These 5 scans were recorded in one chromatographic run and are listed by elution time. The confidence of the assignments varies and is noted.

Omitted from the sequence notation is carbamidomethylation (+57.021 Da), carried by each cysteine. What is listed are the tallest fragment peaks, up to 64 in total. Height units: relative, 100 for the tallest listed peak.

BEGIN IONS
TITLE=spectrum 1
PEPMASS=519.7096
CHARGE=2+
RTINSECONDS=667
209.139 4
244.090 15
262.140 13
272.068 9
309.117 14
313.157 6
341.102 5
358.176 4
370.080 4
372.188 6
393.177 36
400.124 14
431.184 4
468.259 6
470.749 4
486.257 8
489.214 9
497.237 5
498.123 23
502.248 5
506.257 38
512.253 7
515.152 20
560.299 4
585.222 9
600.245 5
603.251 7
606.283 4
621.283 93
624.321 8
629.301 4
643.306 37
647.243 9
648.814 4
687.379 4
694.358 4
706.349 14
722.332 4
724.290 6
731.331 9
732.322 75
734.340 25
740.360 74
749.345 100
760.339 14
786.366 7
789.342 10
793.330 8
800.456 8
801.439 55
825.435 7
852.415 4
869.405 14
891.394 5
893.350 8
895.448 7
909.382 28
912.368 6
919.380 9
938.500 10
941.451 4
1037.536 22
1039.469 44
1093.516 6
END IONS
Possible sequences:
- ECQDLMDK | 99%
Modifications: only the fixed ones; Elemental formula: C40H67N11O17S2; Backbone bonds with an ion: 6 of 7; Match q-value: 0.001
Fragment annotation: 244.090: QD internal | 262.140: y2 | 272.068: b2-H2O | 393.177: y3 | 400.124: b3-H2O | 506.257: y4 | 515.152: b4-H2O | 621.283: y5 | 731.331: y6-H2O | 732.322: y6-NH3 | 749.345: y6 | 909.382: y7

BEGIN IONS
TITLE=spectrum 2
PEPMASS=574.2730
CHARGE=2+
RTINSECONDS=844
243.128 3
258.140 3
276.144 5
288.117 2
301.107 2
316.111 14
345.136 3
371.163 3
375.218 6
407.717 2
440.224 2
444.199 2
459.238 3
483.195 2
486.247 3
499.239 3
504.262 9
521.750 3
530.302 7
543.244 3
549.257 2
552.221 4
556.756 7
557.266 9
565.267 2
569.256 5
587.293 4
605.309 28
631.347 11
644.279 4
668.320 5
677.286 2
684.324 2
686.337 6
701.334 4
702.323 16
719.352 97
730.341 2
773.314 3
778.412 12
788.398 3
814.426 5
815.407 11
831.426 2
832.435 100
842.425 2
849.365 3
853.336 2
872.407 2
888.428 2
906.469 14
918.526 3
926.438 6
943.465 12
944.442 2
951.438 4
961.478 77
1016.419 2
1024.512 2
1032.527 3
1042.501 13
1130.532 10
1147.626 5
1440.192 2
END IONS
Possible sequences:
- DAELNTEVEK | 99%
Modifications: none; Elemental formula: C47H78N12O21; Backbone bonds with an ion: 7 of 9; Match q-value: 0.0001
Fragment annotation: 258.140: y2-H2O | 288.117: a3 | 316.111: b3 | 345.136: NTE internal | 375.218: y3 | 407.717: y7-H2O^2 | 486.247: y4-H2O | 504.262: y4 | 543.244: b5 | 565.267: parent-H2O^2 | 587.293: y5-H2O | 605.309: y5 | 644.279: b6 | 701.334: y6-H2O | 702.323: y6-NH3 | 719.352: y6 | 814.426: y7-H2O | 815.407: y7-NH3 | 832.435: y7 | 943.465: y8-H2O | 944.442: y8-NH3 | 961.478: y8 | 1032.527: y9

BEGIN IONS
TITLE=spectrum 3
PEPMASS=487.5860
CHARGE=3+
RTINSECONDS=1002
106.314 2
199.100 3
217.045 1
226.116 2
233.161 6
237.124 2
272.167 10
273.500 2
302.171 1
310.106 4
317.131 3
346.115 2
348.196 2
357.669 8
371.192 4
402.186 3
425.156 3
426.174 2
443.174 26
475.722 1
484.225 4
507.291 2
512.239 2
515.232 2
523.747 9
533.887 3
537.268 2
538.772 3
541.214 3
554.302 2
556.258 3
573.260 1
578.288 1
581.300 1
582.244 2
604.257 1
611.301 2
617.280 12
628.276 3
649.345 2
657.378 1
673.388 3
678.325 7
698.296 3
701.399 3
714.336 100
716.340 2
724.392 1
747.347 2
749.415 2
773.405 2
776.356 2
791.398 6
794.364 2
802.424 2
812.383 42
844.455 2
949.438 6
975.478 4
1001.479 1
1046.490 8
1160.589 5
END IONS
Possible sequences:
- TSLLPHPQADEPR | 90%
Modifications: none; Elemental formula: C63H101N19O21; Backbone bonds with an ion: 5 of 12; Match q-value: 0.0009
Fragment annotation: 272.167: y2 | 302.171: b3 | 515.232: y9-NH3^2 | 523.747: y9^2 | 698.296: y6-NH3 | 794.364: y7-H2O | 812.383: y7 | 949.438: y8 | 1046.490: y9

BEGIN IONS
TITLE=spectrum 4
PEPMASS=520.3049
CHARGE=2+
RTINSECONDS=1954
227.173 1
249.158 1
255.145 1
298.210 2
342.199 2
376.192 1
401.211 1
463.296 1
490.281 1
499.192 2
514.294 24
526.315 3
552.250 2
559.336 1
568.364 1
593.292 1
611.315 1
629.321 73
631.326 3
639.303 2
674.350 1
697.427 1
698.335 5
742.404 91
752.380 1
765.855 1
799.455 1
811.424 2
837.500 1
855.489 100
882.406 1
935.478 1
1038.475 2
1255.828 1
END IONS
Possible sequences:
- AILLDLEPR | 99%
Modifications: none; Elemental formula: C47H82N12O14; Backbone bonds with an ion: 5 of 8; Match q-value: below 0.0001
Fragment annotation: 227.173: IL internal | 255.145: y2-NH3 | 298.210: b3 | 342.199: LLD internal | 401.211: y3 | 514.294: y4 | 526.315: b5 | 611.315: y5-H2O | 629.321: y5 | 742.404: y6 | 855.489: y7

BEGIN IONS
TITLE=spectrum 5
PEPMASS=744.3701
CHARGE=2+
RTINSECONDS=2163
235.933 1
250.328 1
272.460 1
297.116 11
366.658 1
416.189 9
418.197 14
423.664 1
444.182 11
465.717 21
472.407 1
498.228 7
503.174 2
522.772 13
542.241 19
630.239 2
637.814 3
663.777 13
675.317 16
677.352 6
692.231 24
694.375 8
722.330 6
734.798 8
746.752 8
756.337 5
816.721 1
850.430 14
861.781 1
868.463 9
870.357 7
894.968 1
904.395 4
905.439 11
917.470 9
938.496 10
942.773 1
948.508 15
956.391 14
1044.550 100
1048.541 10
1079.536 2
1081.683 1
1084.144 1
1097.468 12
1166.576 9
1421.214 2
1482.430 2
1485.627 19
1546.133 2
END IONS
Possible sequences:
- (-17.03)-QANFPVDDVSAITK | 60%
Fragment annotation: 297.116: b3 | 416.189: a4 | 444.182: b4 | 522.772: y10^2 | 870.357: b8 | 1044.550: y10

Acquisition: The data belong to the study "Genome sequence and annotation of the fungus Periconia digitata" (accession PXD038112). Taxonomy: Periconia digitata. Sample conditions: strain: Y3 (CNCM I-4278); material: mycelium. Proteins were digested with trypsin. Instrument of acquisition: timsTOF Pro.